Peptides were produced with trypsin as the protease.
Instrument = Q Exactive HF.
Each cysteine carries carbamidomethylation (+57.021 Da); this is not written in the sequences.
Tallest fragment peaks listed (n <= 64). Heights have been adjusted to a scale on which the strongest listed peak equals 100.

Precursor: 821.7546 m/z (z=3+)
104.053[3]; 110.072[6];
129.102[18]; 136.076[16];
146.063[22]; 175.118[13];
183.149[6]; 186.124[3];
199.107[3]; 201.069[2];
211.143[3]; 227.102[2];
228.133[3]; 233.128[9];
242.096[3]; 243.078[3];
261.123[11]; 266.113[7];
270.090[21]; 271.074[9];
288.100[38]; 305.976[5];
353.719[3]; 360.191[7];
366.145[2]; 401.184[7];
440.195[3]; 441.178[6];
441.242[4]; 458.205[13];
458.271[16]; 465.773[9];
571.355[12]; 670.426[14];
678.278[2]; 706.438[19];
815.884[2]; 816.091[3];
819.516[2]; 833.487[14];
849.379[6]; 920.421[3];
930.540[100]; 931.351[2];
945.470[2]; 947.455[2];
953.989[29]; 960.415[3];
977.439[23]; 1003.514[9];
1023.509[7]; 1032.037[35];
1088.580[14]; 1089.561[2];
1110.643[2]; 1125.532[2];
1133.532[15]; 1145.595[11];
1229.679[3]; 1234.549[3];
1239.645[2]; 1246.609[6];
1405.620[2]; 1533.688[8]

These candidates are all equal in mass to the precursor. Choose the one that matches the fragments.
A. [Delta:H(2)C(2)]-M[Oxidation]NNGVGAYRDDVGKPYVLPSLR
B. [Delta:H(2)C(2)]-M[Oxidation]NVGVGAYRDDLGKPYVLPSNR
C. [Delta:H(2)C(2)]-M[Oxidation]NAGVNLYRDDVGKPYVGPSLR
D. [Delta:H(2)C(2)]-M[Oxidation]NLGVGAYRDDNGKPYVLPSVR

Answer: D
Per candidate, the matched b and y ions number 4 for A, 4 for B, 4 for C and 18 for D.

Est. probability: 85%
Fragment ions:
immonium M	104.053
immonium Y	136.076
a1	146.063
y1	175.118
int. LP-CO	183.149
int. GK	186.124
int. LP	211.143
int. NL	228.133
int. PY-CO	233.128
int. PY	261.123
b2-H2O	270.090
b2-NH3	271.074
b2	288.100
int. PYV	360.191
b3	401.184
b4-H2O	440.195
b4-NH3	441.178
y4-NH3	441.242
b4	458.205
y4	458.271
y8 2+	465.773
y5	571.355
y6	670.426
b15 2+	815.884
y7	833.487
y8	930.540
y17-NH3 2+	945.470
y17 2+	953.989
y18 2+	1003.514
y19-NH3 2+	1023.509
y19 2+	1032.037
y20 2+	1088.580
y21 2+	1145.595
b11	1234.549
b13	1405.620